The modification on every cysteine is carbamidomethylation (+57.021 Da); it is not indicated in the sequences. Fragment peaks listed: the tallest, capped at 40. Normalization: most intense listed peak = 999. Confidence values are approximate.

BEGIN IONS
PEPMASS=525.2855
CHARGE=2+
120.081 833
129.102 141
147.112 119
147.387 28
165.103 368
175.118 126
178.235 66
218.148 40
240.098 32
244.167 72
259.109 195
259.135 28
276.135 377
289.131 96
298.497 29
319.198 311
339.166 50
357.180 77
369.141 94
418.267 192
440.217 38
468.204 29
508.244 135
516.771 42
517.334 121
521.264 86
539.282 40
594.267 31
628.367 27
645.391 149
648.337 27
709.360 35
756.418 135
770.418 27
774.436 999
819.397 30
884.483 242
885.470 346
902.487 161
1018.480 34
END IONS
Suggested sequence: FQEQVVTAK (confidence 99%)
Calculated monoisotopic mass: 1048.5553 Da; Precursor error: +1.1 ppm; Share of listed intensity explained: 74%; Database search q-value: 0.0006; Precursor neutral mass: 1048.556 Da; Stretches of unproven order: none
Fragment matches:
147.112,y1
218.148,y2
319.198,y3
418.267,y4
517.334,y5
645.391,y6
774.436,y7
902.487,y8
276.135,b2
129.102,y1-H2O
628.367,y6-NH3
756.418,y7-H2O
884.483,y8-H2O
885.470,y8-NH3
259.109,b2-NH3
516.771,parent-NH3²⁺
120.081,Imm-F

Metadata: The study's record names Spodoptera frugiperda and Trichoplusia ni. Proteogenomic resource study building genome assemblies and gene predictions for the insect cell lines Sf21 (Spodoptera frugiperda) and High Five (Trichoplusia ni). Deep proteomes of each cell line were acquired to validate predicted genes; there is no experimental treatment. Sample conditions: strain: High Five; material: cells; extract: tryptic peptides, high pH reversed-phase prefractionated; method: MaxQuant Andromeda peak list, HCD FTMS. Proteolytic enzyme: trypsin. Fragments with a clear isotope pattern were recalculated as singly charged ions.